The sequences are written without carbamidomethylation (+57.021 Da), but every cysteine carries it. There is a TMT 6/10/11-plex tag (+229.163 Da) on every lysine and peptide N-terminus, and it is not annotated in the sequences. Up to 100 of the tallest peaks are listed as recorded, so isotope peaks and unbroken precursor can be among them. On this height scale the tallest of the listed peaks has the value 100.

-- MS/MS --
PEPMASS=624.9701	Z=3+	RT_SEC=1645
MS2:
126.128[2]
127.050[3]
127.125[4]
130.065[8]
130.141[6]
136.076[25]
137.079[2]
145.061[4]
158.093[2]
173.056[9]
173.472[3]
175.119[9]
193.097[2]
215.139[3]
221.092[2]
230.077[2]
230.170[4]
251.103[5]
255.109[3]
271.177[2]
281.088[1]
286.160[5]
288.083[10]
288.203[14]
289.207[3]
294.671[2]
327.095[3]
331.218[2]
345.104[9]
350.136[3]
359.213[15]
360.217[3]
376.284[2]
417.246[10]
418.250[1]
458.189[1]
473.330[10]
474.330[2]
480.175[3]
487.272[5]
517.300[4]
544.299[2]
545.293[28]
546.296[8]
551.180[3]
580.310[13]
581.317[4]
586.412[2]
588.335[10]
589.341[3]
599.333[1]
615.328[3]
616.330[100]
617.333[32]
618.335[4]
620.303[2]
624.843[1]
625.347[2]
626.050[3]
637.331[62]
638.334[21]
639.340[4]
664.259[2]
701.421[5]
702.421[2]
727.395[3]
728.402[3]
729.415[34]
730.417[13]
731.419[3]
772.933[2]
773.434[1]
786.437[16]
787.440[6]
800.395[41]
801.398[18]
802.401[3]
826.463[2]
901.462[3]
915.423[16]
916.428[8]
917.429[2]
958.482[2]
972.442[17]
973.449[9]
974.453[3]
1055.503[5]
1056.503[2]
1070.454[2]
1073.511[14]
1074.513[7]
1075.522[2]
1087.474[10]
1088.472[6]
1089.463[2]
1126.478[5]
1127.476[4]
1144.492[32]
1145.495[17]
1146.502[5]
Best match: EWALGN[+0.9840]GDYGYELR (99%)
Elemental formula: C82[13C]4H122N19[15N]O27 | Monoisotopic mass: 1871.8893 Da | Backbone bonds with an ion: 13 of 13 | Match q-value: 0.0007 | Protein match: Pherophorin domain-containing protein (CHLRE_10g451752v5, A0A2K3DB82) | Protein's organism: Chlamydomonas reinhardtii | Observed mass: 1871.888 Da
Assignments:
175.119	y1
288.203	y2
417.246	y3
580.310	y4
637.331	y5
800.395	y6
915.423	y7
972.442	y8
1087.474	y9
1144.492	y10
359.213	b1
545.293	b2
616.330	b3
729.415	b4
786.437	b5
901.462	b6
958.482	b7
1073.511	b8
158.093	y1-NH3
271.177	y2-NH3
620.303	y5-NH3
1070.454	y9-NH3
1126.478	y10-H2O
1055.503	b8-H2O
331.218	a1
517.300	a2
588.335	a3
701.421	a4
145.061	internal GN[+0.9840]-CO
173.056	internal GN[+0.9840]
193.097	internal YG-CO
221.092	internal YG
230.077	internal GN[+0.9840]G
288.083	internal N[+0.9840]GD
345.104	internal GN[+0.9840]GD
350.136	internal GYE
136.076	Imm-Y
230.170	tag ion
126.128	reporter ion
127.125	reporter ion
130.141	reporter ion
137.079	Imm-Y M+1
289.207	y2 M+1
360.217	b1 M+1
418.250	y3 M+1
546.296	b2 M+1
581.317	y4 M+1
589.341	a3 M+1
617.333	b3 M+1
618.335	b3 M+2
638.334	y5 M+1
639.340	y5 M+2
702.421	a4 M+1
730.417	b4 M+1
731.419	b4 M+2
787.440	b5 M+1
801.398	y6 M+1
802.401	y6 M+2
916.428	y7 M+1
917.429	y7 M+2
973.449	y8 M+1
974.453	y8 M+2
1056.503	b8-H2O M+1
1074.513	b8 M+1
1075.522	b8 M+2
1088.472	y9 M+1
1127.476	y10-H2O M+1
1145.495	y10 M+1
1146.502	y10 M+2

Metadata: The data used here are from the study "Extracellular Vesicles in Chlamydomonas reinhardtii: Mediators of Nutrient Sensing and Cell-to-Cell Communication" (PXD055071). The material is from Chlamydomonas reinhardtii. Sample details: material: extracellular vesicles from culture medium. The proteins were cleaved with trypsin. Fragment spectra were generated by HCD and measured on Orbitrap Fusion.